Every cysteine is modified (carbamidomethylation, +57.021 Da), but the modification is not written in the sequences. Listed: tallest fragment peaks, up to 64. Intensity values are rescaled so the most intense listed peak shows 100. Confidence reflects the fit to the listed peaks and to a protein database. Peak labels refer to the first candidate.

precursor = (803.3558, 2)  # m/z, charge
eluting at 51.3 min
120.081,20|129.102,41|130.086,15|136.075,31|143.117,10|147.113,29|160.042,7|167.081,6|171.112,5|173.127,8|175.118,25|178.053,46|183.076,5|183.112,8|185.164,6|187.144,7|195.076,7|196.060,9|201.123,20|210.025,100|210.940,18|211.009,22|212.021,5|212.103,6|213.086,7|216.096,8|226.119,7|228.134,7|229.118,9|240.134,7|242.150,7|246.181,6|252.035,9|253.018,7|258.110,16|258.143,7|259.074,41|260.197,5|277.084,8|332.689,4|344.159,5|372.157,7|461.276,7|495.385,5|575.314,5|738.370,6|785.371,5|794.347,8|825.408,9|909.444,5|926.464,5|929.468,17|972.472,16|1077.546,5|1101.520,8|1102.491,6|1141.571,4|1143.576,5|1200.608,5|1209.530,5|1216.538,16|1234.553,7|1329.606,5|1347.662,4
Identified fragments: 147.113 is y1; 246.181 is y2; 461.276 is y4; 575.314 is y5; 738.370 is y6; 825.408 is y7; 972.472 is y8; 1101.520 is y9; 1216.538 is y10; 277.084 is b2; 129.102 is y1-H2O; 130.086 is y1-NH3; 213.086 is b2-CH4SO; 259.074 is b2-H2O; 372.157 is b3-H2O; 794.347 is precursor-H2O²⁺; 120.081 is imm(F); 136.075 is imm(Y)
Sequences that fit:
1) EM(+15.99)LDEFSYNSQVK - secure
Calculated mass: 1604.7028 Da; Mass error: -3.6 ppm; Bond coverage: 10 of 12; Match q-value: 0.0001; Neutral mass: 1604.697 Da; Residues whose order the peaks leave open: E1-M2, S10-Q11

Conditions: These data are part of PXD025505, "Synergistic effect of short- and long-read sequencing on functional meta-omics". Recorded for this sample: organism: human gut metagenome; material: feces; clinical group: healthy; extract: protein fraction from sequential DNA/RNA/protein extraction, in-gel tryptic digest. Proteolytic enzyme: trypsin. Acquisition was done on Q Exactive HF.